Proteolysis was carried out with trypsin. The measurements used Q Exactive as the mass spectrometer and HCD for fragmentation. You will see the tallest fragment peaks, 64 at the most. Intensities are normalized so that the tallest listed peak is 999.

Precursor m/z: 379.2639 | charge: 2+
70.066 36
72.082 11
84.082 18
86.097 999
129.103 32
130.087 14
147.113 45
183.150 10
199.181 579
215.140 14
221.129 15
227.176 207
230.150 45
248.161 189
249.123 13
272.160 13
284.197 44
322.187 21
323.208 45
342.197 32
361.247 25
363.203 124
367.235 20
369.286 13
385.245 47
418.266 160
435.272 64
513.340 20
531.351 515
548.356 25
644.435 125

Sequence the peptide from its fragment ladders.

The precursor m/z of 379.2639 at charge 2+ translates to a neutral mass of 756.513 Da.

y series, reading in from the C-terminus, initial value water plus a proton (19.018):
y1 147.113: +128.095 = K
y2 248.161: +101.048 = T
y3 361.247: +113.086 = L/I
y4 418.266: +57.019 = G
y5 531.351: +113.085 = L/I
y6 644.435: +113.084 = L/I
Intact peptide (MH+) less the final y ion: 113.09 = L/I

The peptide comes out as LLLGITK, calculated mass 756.511 Da. The masses do not tell L from I, so that choice is not read from the ladders.

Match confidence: 0.99
Fragment matches:
84.082	immonium K-NH3
86.097	immonium L/I
129.103	y1-H2O
130.087	y1-NH3
147.113	y1
199.181	a2
215.140	internal IT
227.176	b2
230.150	y2-H2O
248.161	y2
272.160	internal GIT
284.197	internal LLG
361.247	y3
385.245	internal LGIT
418.266	y4
513.340	y5-H2O
531.351	y5
644.435	y6